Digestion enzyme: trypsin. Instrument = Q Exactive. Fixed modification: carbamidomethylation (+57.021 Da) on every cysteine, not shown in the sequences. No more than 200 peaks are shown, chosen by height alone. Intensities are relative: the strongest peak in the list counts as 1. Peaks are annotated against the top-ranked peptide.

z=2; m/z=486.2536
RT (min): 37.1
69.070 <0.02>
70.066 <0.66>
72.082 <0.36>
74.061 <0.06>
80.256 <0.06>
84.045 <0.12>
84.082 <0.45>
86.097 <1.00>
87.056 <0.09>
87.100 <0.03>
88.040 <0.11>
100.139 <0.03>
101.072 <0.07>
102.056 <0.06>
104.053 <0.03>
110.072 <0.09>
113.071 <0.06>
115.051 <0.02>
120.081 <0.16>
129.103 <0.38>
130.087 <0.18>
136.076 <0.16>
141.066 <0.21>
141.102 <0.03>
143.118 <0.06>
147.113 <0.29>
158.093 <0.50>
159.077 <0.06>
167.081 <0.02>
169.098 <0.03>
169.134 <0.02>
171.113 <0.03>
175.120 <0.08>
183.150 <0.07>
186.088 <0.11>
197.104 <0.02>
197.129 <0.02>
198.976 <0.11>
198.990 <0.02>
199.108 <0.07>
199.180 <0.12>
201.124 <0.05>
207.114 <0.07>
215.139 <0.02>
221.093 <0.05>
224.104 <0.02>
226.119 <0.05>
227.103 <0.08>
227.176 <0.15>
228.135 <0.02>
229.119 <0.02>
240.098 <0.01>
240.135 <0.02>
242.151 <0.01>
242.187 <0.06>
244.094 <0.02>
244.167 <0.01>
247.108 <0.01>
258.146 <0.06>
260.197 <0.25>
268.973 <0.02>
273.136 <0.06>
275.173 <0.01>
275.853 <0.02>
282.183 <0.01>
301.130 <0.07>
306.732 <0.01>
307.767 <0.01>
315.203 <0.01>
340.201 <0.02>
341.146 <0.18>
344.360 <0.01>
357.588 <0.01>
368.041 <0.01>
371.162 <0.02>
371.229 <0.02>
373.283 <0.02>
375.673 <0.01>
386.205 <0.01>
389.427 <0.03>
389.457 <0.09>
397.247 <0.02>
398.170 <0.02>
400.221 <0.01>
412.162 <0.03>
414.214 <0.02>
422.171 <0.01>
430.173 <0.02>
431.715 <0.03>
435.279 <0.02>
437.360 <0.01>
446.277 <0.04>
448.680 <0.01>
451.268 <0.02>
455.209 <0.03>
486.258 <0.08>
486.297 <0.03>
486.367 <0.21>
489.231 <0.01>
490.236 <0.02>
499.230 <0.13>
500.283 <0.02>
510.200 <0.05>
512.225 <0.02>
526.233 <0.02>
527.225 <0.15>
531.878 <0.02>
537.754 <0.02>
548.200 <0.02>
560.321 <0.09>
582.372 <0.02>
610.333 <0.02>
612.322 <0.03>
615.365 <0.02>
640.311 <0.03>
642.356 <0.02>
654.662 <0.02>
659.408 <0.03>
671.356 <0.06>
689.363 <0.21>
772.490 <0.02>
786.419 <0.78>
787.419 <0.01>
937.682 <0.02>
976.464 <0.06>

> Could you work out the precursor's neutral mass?
From (m/z − 1.00728) × 2 we get 970.493 Da.

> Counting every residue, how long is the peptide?
Its length is 8 residues.

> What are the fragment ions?
86.097,immonium L/I
786.419,y6
70.066,immonium P
158.093,a2
84.082,immonium K-NH3
129.103,y1-H2O
147.113,y1
260.197,y2
689.363,y5
130.087,y1-NH3
341.146,PEN internal
527.225,PENW internal
84.045,immonium E-H2O
186.088,b2
87.056,a1
560.321,y4
227.103,PE internal
301.130,NW internal
199.108,PE-CO internal
242.187,y2-H2O
102.056,immonium E
273.136,NW-CO internal
671.356,y5-H2O
446.277,y3
87.100,immonium L/I isotope
640.311,PENWI internal
169.098,AP internal
141.102,AP-CO internal
412.162,ENW-H2O internal
244.094,EN internal
430.173,ENW internal
414.214,NWI internal
787.419,y6 isotope

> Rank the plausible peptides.
  NAPENWIK	99%

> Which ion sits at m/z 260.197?
Peak m/z 260.197 -> y2: the last 2 residues (IK), charge 1+.

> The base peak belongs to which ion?
Identity of m/z 86.097: immonium L/I - the immonium ion of leucine or isoleucine.